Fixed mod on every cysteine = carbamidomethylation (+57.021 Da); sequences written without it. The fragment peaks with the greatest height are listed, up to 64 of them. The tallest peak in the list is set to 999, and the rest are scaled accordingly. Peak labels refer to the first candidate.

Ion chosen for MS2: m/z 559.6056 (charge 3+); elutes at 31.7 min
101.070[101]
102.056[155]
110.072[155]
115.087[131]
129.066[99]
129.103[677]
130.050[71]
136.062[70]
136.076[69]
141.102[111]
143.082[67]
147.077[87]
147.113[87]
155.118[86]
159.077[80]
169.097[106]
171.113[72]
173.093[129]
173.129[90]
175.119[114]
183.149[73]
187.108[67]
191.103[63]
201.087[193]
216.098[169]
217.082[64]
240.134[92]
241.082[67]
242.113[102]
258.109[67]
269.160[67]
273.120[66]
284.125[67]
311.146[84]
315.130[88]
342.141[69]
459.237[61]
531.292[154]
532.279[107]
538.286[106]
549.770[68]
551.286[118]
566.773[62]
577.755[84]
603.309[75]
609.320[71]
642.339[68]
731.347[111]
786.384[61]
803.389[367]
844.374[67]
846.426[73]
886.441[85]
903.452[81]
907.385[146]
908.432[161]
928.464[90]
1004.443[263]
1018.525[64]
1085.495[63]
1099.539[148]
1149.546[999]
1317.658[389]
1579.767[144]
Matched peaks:
532.279 → y5
603.309 → y6
1149.546 → y12
1317.658 → y14
731.347 → y16^2
216.098 → b2
273.120 → b3
201.087 → y2-18
566.773 → y12-17^2
342.141 → b4-18
242.113 → internal-GSP
315.130 → internal-GQE
101.070 → imm Q
102.056 → imm E
110.072 → imm H
Interpretation: TNGSPAPGSPAHAKGQEA
Chance of being right: 90%
Modifications: none; Chemical formula: C69H109N23O26; Explained intensity: 34%; Bonds covered: 6 of 17; Protein: 55 kDa erythrocyte membrane protein (Mpp1, P70290); Protein positions: 49-66; Protein's organism: Mus musculus; Neutral mass: 1675.795 Da; Residues whose order the peaks leave open: T1-N2, P5-A6, P7-H12, K14-A18

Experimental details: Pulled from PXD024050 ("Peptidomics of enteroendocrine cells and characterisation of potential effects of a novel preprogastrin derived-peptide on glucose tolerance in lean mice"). Origin (species): Mus musculus. Protease: none. The measurements were made on Q Exactive.